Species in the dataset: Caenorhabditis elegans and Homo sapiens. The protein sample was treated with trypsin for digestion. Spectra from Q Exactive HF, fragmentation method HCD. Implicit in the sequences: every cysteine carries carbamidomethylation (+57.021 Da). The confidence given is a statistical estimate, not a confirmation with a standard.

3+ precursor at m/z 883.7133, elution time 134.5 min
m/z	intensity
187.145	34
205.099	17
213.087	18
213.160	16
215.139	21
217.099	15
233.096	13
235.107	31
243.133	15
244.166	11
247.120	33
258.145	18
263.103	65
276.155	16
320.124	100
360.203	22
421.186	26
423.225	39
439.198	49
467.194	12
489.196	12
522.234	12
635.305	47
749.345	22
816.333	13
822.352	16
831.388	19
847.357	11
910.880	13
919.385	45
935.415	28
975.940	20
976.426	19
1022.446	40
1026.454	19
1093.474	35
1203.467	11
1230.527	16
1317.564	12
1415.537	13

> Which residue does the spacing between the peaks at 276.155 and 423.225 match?
The residue matching the gap of 147.070 is phenylalanine (F), residue mass 147.068.

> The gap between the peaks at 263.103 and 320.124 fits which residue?
The interval measures 57.021 and matches glycine (G), residue mass 57.021.

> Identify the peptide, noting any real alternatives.
FDGFMTIGSFDNSHASGENPDFEK
Confidence: very strong, 99%

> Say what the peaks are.
- internal TI-CO, 187.145
- internal GF, 205.099
- internal PD, 213.087
- internal TI, 215.139
- internal MT, 233.096
- a2, 235.107
- y2-H2O, 258.145
- b2, 263.103
- y2, 276.155
- b3, 320.124
- y3, 423.225
- a4, 439.198
- b4, 467.194
- internal PDFE, 489.196
- y5, 635.305
- y6, 749.345
- y15 2+, 847.357
- y17-NH3 2+, 910.880
- y17 2+, 919.385
- y8, 935.415
- y18 2+, 975.940
- y9, 1022.446
- y19 2+, 1026.454
- y10, 1093.474
- y11, 1230.527
- y12, 1317.564